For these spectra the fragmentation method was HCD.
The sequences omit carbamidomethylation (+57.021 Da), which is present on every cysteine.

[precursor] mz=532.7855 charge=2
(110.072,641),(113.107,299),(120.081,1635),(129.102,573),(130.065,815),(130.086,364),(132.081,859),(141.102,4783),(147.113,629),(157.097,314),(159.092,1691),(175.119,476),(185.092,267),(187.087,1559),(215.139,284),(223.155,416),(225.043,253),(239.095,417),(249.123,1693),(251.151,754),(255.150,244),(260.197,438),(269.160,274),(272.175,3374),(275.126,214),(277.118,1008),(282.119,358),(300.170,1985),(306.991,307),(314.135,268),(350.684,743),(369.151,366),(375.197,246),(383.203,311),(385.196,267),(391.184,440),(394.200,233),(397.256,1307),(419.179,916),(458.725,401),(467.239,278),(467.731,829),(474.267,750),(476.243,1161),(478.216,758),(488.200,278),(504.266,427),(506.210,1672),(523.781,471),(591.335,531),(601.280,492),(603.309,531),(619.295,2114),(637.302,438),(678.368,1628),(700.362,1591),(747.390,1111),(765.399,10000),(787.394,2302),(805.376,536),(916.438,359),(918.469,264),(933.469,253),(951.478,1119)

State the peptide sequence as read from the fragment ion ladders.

Precursor m/z 532.7855, charge 2+, neutral mass 1063.556 Da.

Starting from water plus a proton (19.018), the y series reads from the C-terminus:
y1 147.113: +128.095 = K
y2 260.197: +113.084 = L/I
y3 397.256: +137.059 = H
y5 591.335: +194.079 = a gap consistent with G + H
y6 678.368: +87.033 = S
y7 765.399: +87.031 = S
y8 951.478: +186.079 = W
What is left from the last y ion to MH+: 113.09 = L/I

b series, read from the N-terminus, beginning at a proton (1.007):
b2 300.170: +299.163 = a gap consistent with L/I + W
b 805.376: +505.206 = an unread stretch
Final b -> MH+ less water: 241.18 = a gap consistent with K + L/I

Sequence with mass gaps: LWSS{194.079}HLK. L is written for L/I.

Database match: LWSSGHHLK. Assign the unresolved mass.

194.079 Da is GH, whose residues add up to 194.080.
The peptide's calculated mass is 1063.556 Da.

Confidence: 99%
Explained peaks:
- 110.072: H immonium
- 129.102: y1-18
- 130.086: y1-17
- 147.113: y1
- 159.092: W immonium
- 223.155: int. HL-28
- 251.151: int. HL
- 260.197: y2
- 272.175: a2
- 275.126: int. HH
- 282.119: int. SGH
- 300.170: b2
- 369.151: int. SSGH
- 383.203: y7(2+)
- 397.256: y3
- 419.179: int. SGHH
- 467.239: y8-18(2+)
- 467.731: y8-17(2+)
- 476.243: y8(2+)
- 523.781: precursor-18(2+)
- 591.335: y5
- 678.368: y6
- 747.390: y7-18
- 765.399: y7
- 805.376: b7
- 933.469: y8-18
- 951.478: y8